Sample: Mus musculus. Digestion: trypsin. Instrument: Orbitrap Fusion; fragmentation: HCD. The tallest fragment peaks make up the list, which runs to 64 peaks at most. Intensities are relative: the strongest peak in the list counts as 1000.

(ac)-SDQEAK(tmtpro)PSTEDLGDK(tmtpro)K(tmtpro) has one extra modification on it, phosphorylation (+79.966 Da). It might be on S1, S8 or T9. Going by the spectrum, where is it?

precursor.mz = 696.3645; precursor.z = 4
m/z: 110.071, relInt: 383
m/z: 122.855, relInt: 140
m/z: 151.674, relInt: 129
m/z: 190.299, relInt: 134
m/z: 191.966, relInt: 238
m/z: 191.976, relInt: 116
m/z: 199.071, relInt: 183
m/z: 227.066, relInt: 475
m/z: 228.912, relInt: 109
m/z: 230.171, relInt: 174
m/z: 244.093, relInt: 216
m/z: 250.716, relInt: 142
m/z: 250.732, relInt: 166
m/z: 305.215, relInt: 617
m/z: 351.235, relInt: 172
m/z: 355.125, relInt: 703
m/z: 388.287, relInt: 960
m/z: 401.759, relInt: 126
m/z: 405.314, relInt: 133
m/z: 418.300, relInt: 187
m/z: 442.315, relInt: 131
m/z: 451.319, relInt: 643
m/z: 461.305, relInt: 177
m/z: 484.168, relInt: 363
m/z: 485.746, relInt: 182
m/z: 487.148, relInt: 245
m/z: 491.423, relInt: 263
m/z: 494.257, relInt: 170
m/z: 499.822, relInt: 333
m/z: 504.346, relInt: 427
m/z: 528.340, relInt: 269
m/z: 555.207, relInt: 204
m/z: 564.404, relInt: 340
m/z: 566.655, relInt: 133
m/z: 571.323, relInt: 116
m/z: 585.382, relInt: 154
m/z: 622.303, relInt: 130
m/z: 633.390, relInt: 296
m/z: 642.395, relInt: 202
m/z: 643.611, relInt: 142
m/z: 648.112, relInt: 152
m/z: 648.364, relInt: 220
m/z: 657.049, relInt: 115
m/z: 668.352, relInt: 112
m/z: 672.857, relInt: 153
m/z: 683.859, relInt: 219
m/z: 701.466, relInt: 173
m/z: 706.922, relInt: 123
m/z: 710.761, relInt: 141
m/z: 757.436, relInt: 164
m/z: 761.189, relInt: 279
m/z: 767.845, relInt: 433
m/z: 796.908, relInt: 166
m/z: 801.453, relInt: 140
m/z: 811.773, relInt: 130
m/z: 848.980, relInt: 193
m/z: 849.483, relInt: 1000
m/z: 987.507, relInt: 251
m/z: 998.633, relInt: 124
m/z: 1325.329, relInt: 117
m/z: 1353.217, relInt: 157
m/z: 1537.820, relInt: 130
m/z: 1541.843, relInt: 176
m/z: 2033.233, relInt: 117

Evidence: y(10)+++ at 566.655, y(11)+++ at 710.761 and y(10)++ at 849.483. Fits S1. Does not fit S8. The assignment to S1 agrees with y(11)+++ at 710.761, y(8)++ at 757.436 and y(10)++ at 849.483, while the assignment to T9 does not. site: S1 | peptide: (ac)-S(ph)DQEAK(tmtpro)PSTEDLGDK(tmtpro)K(tmtpro).

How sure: near certain, 99%
Marked peaks: b(2)-H3PO4 at 227.066, tag ion at 305.215, b(3)-H3PO4 at 355.125, y(2)++ at 442.315, y(1) at 451.319, b(4)-H3PO4 at 484.168, b(6)-H3PO4++ at 494.257, y(3)++ at 499.822, y(4)++ at 528.340, b(5)-H3PO4 at 555.207, y(10)+++ at 566.655, y(6)-H2O++ at 633.390, y(6)++ at 642.395, y(7)++ at 706.922, y(11)+++ at 710.761, y(8)++ at 757.436, y(10)++ at 849.483, b(6)-H3PO4 at 987.507, y(3) at 998.633